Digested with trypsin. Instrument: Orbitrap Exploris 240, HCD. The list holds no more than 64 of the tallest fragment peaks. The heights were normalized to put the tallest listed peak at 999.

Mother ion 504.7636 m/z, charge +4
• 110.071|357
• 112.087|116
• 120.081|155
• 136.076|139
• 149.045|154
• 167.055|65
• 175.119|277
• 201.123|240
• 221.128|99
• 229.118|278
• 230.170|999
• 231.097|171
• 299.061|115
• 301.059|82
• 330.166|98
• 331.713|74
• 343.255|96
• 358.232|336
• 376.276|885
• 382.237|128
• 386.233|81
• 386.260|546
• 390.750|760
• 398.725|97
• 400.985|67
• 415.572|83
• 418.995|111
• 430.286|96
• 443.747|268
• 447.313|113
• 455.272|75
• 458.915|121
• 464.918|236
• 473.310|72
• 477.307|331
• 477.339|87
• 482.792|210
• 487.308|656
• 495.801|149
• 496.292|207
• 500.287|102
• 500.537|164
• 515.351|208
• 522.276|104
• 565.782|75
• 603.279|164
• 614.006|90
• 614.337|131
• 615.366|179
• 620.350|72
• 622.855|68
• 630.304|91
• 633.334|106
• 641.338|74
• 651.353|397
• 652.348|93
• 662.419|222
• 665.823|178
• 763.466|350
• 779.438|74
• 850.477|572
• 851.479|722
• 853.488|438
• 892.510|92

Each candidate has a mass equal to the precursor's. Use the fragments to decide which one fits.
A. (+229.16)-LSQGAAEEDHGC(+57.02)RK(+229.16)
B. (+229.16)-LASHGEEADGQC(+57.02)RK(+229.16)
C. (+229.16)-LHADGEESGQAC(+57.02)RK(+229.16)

A. Matched b and y ions by option: 8 for A, 2 for B and 2 for C.

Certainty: very strong
Annotated peaks: imm H at 110.071; imm R-NH3 at 112.087; whole tag at 230.170; b1 at 343.255; y1 at 376.276; b2 at 430.286; y5^2 at 443.747; y2-NH3 at 515.351; y7^2 at 565.782; b4 at 615.366; y8^2 at 630.304; y9^2 at 665.823